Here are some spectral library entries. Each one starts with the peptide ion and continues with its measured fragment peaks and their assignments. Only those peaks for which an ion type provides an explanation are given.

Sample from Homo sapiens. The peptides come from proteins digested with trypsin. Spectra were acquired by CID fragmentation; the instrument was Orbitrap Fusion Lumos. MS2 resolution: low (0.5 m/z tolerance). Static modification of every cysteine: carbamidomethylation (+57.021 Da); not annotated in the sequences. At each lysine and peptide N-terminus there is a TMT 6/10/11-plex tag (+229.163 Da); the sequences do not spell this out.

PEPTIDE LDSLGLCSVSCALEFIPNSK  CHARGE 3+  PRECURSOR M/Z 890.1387
376.3	2	y1+
656.5	2	y4-H2O+
657.5	3	y4-NH3+
674.5	100	y4+
675.5	23	y4+ iso1
747.0	7	b12++
787.6	13	y5+
803.7	15	b13++
828.6	4	b6+
840.9	8	y13++
867.9	14	b14++
934.7	8	y6+
935.6	6	y6+ iso1
941.8	77	b15++
998.3	89	b16++
1063.7	3	y7+
1174.8	15	b9+
1175.7	8	b9+ iso1
1492.7	4	b12+
1493.8	2	b12+ iso1
Probability correct: 99%